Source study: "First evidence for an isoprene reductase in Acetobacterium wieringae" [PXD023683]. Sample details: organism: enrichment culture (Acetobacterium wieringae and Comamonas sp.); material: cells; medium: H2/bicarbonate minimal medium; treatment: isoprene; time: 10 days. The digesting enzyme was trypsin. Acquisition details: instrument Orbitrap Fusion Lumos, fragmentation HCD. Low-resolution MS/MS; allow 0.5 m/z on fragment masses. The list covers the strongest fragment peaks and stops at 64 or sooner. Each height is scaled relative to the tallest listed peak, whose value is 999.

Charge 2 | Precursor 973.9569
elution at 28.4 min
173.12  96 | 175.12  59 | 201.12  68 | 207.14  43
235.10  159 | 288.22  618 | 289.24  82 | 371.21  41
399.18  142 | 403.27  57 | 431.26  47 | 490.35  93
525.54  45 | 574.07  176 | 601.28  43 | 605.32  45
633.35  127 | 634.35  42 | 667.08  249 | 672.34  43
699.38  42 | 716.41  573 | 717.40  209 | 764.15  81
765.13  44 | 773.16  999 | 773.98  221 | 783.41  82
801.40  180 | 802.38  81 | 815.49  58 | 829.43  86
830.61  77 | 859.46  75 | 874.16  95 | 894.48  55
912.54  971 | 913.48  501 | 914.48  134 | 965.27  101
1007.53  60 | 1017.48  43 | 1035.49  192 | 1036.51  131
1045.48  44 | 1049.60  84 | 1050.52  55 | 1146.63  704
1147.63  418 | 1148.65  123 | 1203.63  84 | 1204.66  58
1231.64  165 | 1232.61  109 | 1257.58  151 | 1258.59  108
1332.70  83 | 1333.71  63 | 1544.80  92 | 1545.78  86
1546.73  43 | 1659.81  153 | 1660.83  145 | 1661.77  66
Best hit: SLSDPDGEPHPVPESDLR [confident]
Calculated mass: 1945.9017 Da | Precursor mass error: -1.3 ppm | Share of listed intensity explained: 81% | Backbone bonds with an ion: 11 of 17 | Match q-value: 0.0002 | Measured neutral mass: 1945.899 Da | Stretches of unproven order: S1-L2, S3-D4, P5-D6, P13-E14, S15-L17
Explained peaks:
mz,ion
773.16,y(14)++ or b(15)++
912.54,y(8)
1146.63,y(10)
288.22,y(2) or b(3)
716.41,y(6)
913.48,y(8) iso1
1147.63,y(10) iso1
667.08,y(12)++
717.40,y(6) iso1
1035.49,b(10)
801.40,b(8)
574.07,y(10)++
1231.64,b(12)
1659.81,y(15) or b(16)
1257.58,y(11)-H2O
1036.51,b(10) iso1
1232.61,b(12) iso1
1258.59,y(11)-H2O iso1
965.27,precursor-H2O++
173.12,a(2)
874.16,y(16)++
490.35,y(4)
1544.80,y(14)
1545.78,y(14) iso1
1203.63,a(12)
1049.60,y(9)
1332.70,y(12)
783.41,b(8)-H2O
764.15,y(14)-H2O++ or b(15)-H2O++
802.38,b(8) iso1
201.12,b(2)
1333.71,y(12) iso1
1007.53,a(10)
175.12,y(1)
815.49,y(7)
894.48,y(8)-H2O
1050.52,y(9) iso1
525.54,y(9)++
601.28,y(5)-H2O
1017.48,b(10)-H2O
672.34,b(7)
699.38,y(6)-NH3